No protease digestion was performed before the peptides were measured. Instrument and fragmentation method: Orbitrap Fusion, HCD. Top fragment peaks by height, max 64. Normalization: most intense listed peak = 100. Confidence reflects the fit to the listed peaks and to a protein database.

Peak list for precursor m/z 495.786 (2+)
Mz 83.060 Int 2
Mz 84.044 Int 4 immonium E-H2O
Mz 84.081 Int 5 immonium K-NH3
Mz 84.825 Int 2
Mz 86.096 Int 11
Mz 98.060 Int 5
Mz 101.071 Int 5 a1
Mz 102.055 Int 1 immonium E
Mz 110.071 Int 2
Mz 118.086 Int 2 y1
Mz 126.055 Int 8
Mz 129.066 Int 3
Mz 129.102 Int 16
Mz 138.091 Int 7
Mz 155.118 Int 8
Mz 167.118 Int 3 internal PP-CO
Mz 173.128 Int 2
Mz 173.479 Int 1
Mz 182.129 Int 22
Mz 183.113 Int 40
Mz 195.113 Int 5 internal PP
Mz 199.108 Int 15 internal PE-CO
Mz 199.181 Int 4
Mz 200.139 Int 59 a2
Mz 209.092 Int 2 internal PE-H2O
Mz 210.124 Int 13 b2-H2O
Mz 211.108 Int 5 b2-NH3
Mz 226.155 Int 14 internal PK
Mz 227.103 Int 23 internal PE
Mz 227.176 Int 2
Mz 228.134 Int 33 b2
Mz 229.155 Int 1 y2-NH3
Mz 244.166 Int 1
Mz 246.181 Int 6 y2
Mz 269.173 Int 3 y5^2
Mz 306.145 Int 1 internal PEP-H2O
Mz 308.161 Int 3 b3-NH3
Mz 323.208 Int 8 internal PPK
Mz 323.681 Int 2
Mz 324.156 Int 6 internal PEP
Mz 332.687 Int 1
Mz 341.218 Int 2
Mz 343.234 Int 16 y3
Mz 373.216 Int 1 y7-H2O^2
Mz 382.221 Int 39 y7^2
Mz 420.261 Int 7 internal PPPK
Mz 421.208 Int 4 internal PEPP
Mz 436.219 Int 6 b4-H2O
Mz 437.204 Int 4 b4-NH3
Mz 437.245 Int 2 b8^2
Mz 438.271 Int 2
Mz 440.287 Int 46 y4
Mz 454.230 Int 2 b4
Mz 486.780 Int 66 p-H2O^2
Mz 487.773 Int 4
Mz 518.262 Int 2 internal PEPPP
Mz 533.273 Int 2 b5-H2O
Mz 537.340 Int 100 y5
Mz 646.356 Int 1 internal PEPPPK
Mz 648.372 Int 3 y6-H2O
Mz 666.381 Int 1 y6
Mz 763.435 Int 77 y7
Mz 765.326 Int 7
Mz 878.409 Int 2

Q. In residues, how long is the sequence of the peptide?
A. It has 9 residues.

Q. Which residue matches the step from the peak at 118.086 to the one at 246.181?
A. The gap equals 128.095 and corresponds to lysine (K), which has a residue mass of 128.095.

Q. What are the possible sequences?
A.
#1 QVPEPPPKV (0.99)

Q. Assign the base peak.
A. Peak m/z 537.340 -> y5: the last 5 residues (PPPKV), charge 1+.

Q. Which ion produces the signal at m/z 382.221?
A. m/z 382.221 corresponds to y7^2, i.e. the last 7 residues (PEPPPKV), charge 2+.

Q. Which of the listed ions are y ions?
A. y1, y2, y3, y4, y5, y6 and y7.